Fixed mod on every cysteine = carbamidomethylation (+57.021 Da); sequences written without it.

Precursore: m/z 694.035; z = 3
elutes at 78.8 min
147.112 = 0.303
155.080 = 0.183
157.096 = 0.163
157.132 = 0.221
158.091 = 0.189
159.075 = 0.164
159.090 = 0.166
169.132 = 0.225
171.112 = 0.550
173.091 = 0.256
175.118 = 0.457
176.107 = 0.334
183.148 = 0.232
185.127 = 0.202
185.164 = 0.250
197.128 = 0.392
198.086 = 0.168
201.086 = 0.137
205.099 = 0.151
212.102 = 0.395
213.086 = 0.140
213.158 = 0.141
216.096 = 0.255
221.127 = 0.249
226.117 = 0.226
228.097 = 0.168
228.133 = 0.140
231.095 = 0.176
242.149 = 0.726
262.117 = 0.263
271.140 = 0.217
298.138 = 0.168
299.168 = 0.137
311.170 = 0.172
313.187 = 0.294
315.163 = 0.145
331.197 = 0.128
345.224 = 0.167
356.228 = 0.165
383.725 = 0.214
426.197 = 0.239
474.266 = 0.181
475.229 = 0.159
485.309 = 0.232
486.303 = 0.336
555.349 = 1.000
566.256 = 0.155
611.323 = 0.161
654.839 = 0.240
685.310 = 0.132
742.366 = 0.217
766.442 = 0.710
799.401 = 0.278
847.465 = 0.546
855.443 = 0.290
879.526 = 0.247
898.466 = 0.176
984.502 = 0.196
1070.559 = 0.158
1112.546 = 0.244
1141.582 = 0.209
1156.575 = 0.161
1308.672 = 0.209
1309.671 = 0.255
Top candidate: [Gln->pyro-Glu]-QSVQSATSSATAVIPNPPTIK
Confidence in the match: 90%
Mods: cyclisation to pyroglutamate on the N-terminus
Elemental formula: C90H150N24O32
Calculated monoisotopic mass: 2079.0848 Da
Cleavages seen: 7 of 20
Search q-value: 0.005
Protein match: Uncharacterized protein (NITMOv2_3625, A0A0K2GHC7)
Position in protein: 19-39
Organism: Nitrospira moscoviensis
Order not shown by the fragments: Q1-V3, S5-T7, S8-V13, P15-N16, P17-I20
Peak labels:
147.112 = 0.303 y(1)
155.080 = 0.183 unknown
157.096 = 0.163 unknown
157.132 = 0.221 unknown
158.091 = 0.189 unknown
159.075 = 0.164 unknown
159.090 = 0.166 unknown
169.132 = 0.225 unknown
171.112 = 0.550 unknown
173.091 = 0.256 unknown
175.118 = 0.457 unknown
176.107 = 0.334 unknown
183.148 = 0.232 unknown
185.127 = 0.202 unknown
185.164 = 0.250 unknown
197.128 = 0.392 unknown
198.086 = 0.168 unknown
201.086 = 0.137 unknown
205.099 = 0.151 unknown
212.102 = 0.395 unknown
213.086 = 0.140 unknown
213.158 = 0.141 unknown
216.096 = 0.255 unknown
221.127 = 0.249 unknown
226.117 = 0.226 unknown
228.097 = 0.168 unknown
228.133 = 0.140 unknown
231.095 = 0.176 unknown
242.149 = 0.726 unknown
262.117 = 0.263 unknown
271.140 = 0.217 unknown
298.138 = 0.168 b(3)
299.168 = 0.137 unknown
311.170 = 0.172 unknown
313.187 = 0.294 unknown
315.163 = 0.145 unknown
331.197 = 0.128 unknown
345.224 = 0.167 unknown
356.228 = 0.165 unknown
383.725 = 0.214 y(7)(2+)
426.197 = 0.239 b(4)
474.266 = 0.181 unknown
475.229 = 0.159 unknown
485.309 = 0.232 unknown
486.303 = 0.336 unknown
555.349 = 1.000 y(5)
566.256 = 0.155 b(6)-18
611.323 = 0.161 unknown
654.839 = 0.240 unknown
685.310 = 0.132 b(7)
742.366 = 0.217 unknown
766.442 = 0.710 y(7)
799.401 = 0.278 unknown
847.465 = 0.546 unknown
855.443 = 0.290 unknown
879.526 = 0.247 y(8)
898.466 = 0.176 unknown
984.502 = 0.196 unknown
1070.559 = 0.158 unknown
1112.546 = 0.244 unknown
1141.582 = 0.209 unknown
1156.575 = 0.161 unknown
1308.672 = 0.209 unknown
1309.671 = 0.255 unknown

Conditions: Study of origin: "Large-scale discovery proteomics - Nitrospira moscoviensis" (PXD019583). The biological source of the sample is Nitrospira moscoviensis. Sample conditions: run type: fraction series; strain: M-1; genome: NZ_CP011801.1; material: cells; medium: NOB mineral salts medium with nitrite; setting: membrane bioreactor, steady state; extract: soluble protein fraction, high pH reversed-phase fractionated; fraction: high pH fraction 6. The protease here was trypsin. Tandem mass spectra were obtained on Q Exactive.